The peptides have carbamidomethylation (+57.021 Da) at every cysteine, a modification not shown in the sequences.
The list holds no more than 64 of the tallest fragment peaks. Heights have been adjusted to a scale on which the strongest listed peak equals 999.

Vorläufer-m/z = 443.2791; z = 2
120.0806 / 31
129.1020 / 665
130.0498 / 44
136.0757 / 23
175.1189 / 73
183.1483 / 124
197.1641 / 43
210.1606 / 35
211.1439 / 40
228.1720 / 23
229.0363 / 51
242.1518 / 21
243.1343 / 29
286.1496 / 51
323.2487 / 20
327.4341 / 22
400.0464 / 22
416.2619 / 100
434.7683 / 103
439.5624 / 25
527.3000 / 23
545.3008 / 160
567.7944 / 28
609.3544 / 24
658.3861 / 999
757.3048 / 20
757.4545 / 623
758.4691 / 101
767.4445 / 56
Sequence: KVLELQR, near certain
PTMs: none
Formula: C39H72N12O11
Monoisotopic mass: 884.5444 Da
Backbone bonds with an ion: 5 of 6
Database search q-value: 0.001
Source protein: Early endosome antigen 1 (EEA1, Q15075)
Protein positions: 1312-1318
Observed mass: 884.544 Da
Order taken from the database: L5-Q6
Fragment assignments: 175.1189 = y1; 416.2619 = y3; 545.3008 = y4; 658.3861 = y5; 757.4545 = y6; 228.1720 = b2; 286.1496 = y2-NH3; 527.3000 = y4-H2O; 210.1606 = b2-H2O; 211.1439 = b2-NH3; 323.2487 = b3-H2O; 434.7683 = parent-NH3^2+; 242.1518 = int(LQ); 243.1343 = int(LE)

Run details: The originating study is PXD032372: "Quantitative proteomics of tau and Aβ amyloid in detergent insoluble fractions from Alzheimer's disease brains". Organism(s): Homo sapiens. Sample conditions: material: frontal cortex; clinical group: Alzheimer's disease. The proteins had been digested by Lys-N. Fragmentation was carried out by HCD, with Orbitrap Eclipse as the instrument.